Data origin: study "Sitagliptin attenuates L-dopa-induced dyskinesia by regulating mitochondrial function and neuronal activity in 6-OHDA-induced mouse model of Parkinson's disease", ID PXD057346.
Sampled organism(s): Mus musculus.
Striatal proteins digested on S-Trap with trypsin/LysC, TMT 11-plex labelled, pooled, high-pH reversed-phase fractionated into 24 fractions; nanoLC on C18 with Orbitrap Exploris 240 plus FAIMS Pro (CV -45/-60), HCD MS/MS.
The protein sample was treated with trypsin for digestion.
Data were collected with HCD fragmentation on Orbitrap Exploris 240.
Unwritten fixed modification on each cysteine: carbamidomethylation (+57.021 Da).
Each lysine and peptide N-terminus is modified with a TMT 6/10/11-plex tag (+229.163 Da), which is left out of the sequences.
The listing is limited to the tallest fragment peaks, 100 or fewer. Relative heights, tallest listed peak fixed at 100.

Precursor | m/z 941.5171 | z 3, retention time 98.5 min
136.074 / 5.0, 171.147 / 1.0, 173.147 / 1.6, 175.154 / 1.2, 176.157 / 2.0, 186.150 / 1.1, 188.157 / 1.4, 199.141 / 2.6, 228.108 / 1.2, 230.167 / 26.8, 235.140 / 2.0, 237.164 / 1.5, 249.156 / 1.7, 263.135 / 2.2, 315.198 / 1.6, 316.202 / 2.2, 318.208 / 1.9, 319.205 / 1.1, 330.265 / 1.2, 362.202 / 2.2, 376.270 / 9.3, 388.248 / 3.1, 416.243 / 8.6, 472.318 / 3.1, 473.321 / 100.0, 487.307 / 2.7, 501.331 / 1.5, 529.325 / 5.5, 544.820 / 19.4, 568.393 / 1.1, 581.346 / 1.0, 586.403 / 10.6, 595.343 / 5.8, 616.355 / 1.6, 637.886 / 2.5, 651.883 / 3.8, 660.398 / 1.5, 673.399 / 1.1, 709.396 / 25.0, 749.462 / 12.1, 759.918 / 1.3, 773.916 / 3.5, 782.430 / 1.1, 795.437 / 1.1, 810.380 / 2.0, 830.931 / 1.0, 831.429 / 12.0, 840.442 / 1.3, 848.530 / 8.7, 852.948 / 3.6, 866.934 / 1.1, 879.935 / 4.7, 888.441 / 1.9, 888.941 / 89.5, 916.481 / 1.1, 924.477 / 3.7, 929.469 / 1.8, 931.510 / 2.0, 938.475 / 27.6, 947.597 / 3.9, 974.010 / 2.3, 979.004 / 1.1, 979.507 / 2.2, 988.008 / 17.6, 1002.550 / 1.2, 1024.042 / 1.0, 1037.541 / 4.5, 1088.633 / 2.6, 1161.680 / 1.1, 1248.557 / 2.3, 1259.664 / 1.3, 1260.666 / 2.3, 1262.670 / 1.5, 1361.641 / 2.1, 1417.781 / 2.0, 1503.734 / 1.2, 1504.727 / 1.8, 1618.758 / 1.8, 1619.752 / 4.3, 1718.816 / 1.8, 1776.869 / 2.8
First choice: WISKDTLDEDDVVVYIPK (confidence 0.99)
Modified residues: only the fixed ones | Precursor mass error: -15.1 ppm | Explained intensity: 86% | Cleavages seen: 17 of 17 | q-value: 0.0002 | Source protein: Plasminogen activator inhibitor 2, macrophage (Serpinb2, P12388) | Position in protein: 294-311 | Protein's organism: Mus musculus | Observed mass: 2821.529 Da | Order not fixed by the main ion series: none
Interpreted peaks: 136.074 (immonium Y); 171.147 (int(VV-CO)); 199.141 (int(VV)); 230.167 (whole tag); 235.140 (int(VY-CO)); 237.164 (y2²⁺); 263.135 (int(VY)); 362.202 (int(VVY)); 376.270 (y1); 388.248 (a1); 416.243 (b1); 473.321 (y2); 487.307 (b4²⁺); 501.331 (a2); 529.325 (b2); 544.820 (b5²⁺); 568.393 (y3-H2O); 581.346 (y8²⁺); 586.403 (y3); 595.343 (b6²⁺); 616.355 (b3); 651.883 (b7²⁺); 673.399 (int(ISKD)); 709.396 (b8²⁺); 749.462 (y4); 773.916 (b9²⁺); 831.429 (b10²⁺); 848.530 (y5); 879.935 (b11-H2O²⁺); 888.941 (b11²⁺); 929.469 (b12-H2O²⁺); 938.475 (b12²⁺); 947.597 (y6); 979.004 (b13-H2O²⁺); 979.507 (b13-H2O²⁺ M+1); 988.008 (b13²⁺); 1037.541 (b14²⁺); 1088.633 (b5); 1161.680 (y8); 1417.781 (b8); 1776.869 (b11)